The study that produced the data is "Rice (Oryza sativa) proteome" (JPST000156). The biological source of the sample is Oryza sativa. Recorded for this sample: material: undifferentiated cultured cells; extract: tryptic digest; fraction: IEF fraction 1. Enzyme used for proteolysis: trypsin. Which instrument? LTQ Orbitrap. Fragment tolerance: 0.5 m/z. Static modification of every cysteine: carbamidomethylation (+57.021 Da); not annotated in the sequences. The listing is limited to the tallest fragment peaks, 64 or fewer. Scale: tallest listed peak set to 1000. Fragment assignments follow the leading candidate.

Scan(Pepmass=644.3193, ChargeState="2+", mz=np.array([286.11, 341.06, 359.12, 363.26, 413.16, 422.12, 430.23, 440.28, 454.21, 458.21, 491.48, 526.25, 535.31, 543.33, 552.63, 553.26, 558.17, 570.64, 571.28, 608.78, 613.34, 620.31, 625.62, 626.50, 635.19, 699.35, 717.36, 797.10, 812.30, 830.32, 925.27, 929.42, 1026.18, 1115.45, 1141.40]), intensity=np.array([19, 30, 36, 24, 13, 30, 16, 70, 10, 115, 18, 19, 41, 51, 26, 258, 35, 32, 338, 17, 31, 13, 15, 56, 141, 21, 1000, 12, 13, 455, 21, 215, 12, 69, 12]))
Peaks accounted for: y3+ +TDK (363.26); y5+ +EQ (620.31); y6+ +P (717.36); y7+ +L (830.32); y8+ +V (929.42); y10+ +GE (1115.45); y10++ (558.17); b4+ (359.12); b5+ +V (458.21); b6+ +L (571.28); b9+ +PEQ (925.27); y6-H2O+ (699.35); b4-H2O+ (341.06); b5-H2O+ (440.28); b6-H2O+ (553.26); a6+ (543.33); precursor-H2O++ (635.19)
Best match: ATGEVLPEQTDK, probability 99%
Elemental formula: C54H90N14O22
Monoisotopic mass: 1286.6354 Da
Precursor error: -8.8 ppm
Intensity explained: 88%
Cleavages seen: 6 of 11
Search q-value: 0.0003
Observed mass: 1286.624 Da